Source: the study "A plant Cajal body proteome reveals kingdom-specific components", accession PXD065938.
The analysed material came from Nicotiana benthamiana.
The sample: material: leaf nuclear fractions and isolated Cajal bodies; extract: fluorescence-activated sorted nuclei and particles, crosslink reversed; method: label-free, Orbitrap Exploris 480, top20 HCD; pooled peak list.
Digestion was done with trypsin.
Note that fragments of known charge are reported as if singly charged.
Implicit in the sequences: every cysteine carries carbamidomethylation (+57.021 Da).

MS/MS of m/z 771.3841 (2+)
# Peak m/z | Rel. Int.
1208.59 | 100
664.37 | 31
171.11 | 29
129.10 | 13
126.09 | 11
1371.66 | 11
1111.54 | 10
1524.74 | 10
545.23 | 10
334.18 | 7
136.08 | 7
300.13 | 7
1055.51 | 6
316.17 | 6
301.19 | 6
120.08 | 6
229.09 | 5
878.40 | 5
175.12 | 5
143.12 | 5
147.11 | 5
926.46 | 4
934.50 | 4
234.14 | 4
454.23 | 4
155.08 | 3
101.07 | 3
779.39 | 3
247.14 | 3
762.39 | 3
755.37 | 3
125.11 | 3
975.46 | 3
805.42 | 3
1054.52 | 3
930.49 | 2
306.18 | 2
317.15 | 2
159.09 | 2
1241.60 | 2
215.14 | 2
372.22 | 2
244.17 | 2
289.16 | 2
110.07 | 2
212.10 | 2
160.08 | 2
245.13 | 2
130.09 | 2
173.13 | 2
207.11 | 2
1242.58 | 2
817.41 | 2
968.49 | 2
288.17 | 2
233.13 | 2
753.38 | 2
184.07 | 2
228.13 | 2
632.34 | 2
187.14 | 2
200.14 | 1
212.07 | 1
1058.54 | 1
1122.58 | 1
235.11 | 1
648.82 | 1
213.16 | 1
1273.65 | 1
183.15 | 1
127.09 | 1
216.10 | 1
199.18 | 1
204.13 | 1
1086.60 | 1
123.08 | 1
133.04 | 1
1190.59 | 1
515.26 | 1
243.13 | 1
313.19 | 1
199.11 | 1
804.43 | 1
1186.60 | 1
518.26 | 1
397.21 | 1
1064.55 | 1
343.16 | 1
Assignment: [Acetyl]-KYPGGAFDPLGYSK - 0.90
Theoretical neutral mass: 1540.7562 Da; Precursor mass error: -1.7 ppm; Bond coverage: 12 of 13; Measured neutral mass: 1540.754 Da
Annotated peaks:
y1+: 147.11
y2+: 234.14
y3+: 397.21
y4+: 454.23
y6+: 664.37
y7+: 779.39
y8+: 926.46
y10+: 1054.52
y11+: 1111.54
y12+: 1208.59
y13+: 1371.66
b1+: 171.11
b2+: 334.18
b8+: 878.40
b9+: 975.46
y1-H2O+: 129.10
y1-NH3+: 130.09
y12-H2O+: 1190.59
b2-H2O+: 316.17
b2-NH3+: 317.15
a1+: 143.12
a2+: 306.18
internal-PG-CO: 127.09
internal-PG: 155.08
internal-PGG: 212.10
internal-PLGYS: 518.26
internal-PGGAFD: 545.23
immonium F: 120.08
immonium Y: 136.08